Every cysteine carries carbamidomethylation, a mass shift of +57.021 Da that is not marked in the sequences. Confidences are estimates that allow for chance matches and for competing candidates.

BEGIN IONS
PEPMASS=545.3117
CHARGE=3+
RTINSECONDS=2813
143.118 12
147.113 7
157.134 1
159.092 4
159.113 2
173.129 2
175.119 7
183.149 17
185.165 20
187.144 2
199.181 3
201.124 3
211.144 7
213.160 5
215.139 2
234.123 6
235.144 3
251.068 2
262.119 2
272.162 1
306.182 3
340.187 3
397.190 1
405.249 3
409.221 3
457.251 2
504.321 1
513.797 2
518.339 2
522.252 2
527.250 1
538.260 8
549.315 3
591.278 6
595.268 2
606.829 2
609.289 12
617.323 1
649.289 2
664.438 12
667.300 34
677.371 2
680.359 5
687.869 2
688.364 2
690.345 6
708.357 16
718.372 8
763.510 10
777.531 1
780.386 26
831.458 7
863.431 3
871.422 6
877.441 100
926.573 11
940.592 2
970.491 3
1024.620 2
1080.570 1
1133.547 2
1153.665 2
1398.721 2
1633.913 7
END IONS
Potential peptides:
- K[+14.0157]ESYSVYVYK[+14.0157]VLK, fairly high
Theoretical neutral mass: 1632.9127 Da | Cleavages seen: 9 of 12 | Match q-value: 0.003 | Observed mass: 1632.913 Da | Order not fixed by the main ion series: K1-E2, S3-Y4, K10-V11
Matched peaks: y1 = 147.113, y5 = 664.438, y6 = 763.510, y7 = 926.573, b2 = 272.162, b4 = 522.252, b5 = 609.289, b6 = 708.357, b7 = 871.422, b8 = 970.491, b9 = 1133.547, b11++ = 687.869, b5-H2O = 591.278, b6-H2O = 690.345, a6 = 680.359, parent = 1633.913, int(VYK[+14.0157]) = 405.249, int(VYK[+14.0157]V) = 504.321

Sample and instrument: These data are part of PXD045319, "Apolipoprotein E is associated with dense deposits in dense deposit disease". The specimen is from Homo sapiens. The digestion used trypsin.